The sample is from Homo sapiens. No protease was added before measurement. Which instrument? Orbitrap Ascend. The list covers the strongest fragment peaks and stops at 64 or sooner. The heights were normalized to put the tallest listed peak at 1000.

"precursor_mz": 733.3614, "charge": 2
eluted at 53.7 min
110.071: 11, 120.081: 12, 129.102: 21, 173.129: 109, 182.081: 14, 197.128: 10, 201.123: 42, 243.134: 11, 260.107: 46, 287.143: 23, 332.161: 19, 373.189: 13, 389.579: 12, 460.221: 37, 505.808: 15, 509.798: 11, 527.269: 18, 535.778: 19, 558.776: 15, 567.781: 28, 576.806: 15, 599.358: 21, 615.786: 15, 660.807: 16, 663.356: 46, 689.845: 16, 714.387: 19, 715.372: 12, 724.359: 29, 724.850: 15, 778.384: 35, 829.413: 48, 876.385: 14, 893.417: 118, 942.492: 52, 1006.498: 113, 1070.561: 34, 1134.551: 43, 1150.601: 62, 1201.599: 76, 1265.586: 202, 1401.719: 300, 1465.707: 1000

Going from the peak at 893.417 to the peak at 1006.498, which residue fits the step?
Observed difference: 113.081. Matching residue: leucine or isoleucine (L/I). Residue mass: 113.084.

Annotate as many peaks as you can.
y1-H2O 129.102, a2 173.129, b2 201.123, b3 332.161, int(LMQ) 373.189, b4 460.221, y9-CH4SO++ 535.778, y9-H2O++ 558.776, y9++ 567.781, y5-CH4SO 599.358, y5 663.356, y11++ 689.845, y6-CH4SO 714.387, p-H2O++ 724.359, p-NH3++ 724.850, y6 778.384, y7-CH4SO 829.413, y7-NH3 876.385, y7 893.417, y8-CH4SO 942.492, y8 1006.498, y9-CH4SO 1070.561, y9 1134.551, y10-CH4SO 1201.599, y10 1265.586, p 1465.707

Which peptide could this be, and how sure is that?
SLMQIDDNVM[+15.9949]RK
Match confidence: high